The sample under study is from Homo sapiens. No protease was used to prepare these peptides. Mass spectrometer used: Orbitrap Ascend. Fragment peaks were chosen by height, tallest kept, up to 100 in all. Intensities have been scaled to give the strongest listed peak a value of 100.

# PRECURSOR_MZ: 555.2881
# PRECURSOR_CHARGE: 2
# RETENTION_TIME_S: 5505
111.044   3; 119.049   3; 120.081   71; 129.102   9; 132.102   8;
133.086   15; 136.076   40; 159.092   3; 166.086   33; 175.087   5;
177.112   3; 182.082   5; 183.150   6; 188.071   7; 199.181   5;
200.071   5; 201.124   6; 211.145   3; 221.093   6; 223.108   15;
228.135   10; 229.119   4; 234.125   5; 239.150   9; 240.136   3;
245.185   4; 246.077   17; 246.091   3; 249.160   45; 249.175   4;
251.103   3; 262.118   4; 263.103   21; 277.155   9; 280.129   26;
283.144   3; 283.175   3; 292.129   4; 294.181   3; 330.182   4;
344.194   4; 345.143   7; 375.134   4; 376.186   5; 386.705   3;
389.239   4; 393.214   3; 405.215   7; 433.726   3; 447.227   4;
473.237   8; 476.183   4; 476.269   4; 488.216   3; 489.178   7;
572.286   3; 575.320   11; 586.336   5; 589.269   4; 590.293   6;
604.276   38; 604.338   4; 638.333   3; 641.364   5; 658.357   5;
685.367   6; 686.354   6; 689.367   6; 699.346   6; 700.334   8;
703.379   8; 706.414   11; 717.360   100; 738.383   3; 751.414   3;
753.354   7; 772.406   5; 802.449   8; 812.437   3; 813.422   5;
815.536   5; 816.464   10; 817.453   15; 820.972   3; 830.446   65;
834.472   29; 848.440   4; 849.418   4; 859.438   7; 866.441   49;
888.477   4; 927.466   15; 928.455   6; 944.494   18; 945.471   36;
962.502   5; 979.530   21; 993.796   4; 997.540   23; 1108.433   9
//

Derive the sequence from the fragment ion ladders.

For precursor m/z 555.2881 and charge 2+: neutral mass 1108.562 Da.

We read the y series from the C-terminus, starting from water plus a proton (19.018):
y1 166.086: +147.068 = F
y2 280.129: +114.043 = N
y3 393.214: +113.085 = L/I
Mass difference, last y ion to MH+: 716.35 = unidentified residues

The b ions, taken from the N-terminus, build up from a proton (1.007):
b ion 344.194: +343.187 = unidentified residues
b ion 473.237: +129.043 = E
b ion 604.276: +131.039 = M
b ion 717.360: +113.084 = L/I
b ion 830.446: +113.086 = L/I
b ion 944.494: +114.048 = N
Whole peptide (MH+, less water) minus the last b ion: 147.06 = F

These singly charged ions give only part of the sequence: [gap 343.187]EMLLNF. Each L may be isoleucine.

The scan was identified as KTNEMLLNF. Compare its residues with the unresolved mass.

343.187 = KTN (calculated 343.186)
Its calculated mass is 1108.559 Da, and the precursor gives 1108.562.

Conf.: 0.99
Peak annotations: 120.081 = immonium F; 166.086 = y1; 262.118 = y2-18; 263.103 = y2-17; 280.129 = y2; 344.194 = b3; 345.143 = TNE internal; 375.134 = NEM internal; 376.186 = y3-17; 393.214 = y3; 473.237 = b4; 476.183 = TNEM internal; 488.216 = NEML internal; 604.276 = b5; 689.367 = a6; 699.346 = b6-18; 700.334 = b6-17; 717.360 = b6; 802.449 = a7; 812.437 = b7-18; 813.422 = b7-17; 830.446 = b7; 927.466 = b8-17; 944.494 = b8
Probable second peptide in the scan: IYQKAFDLI, charge 2, m/z 555.81; its peaks: 132.102 = y1; 245.185 = y2; 277.155 = b2; 405.215 = b3; 706.414 = y6; 751.414 = b6; 834.472 = y7; 866.441 = b7; 979.530 = b8; 997.540 = y8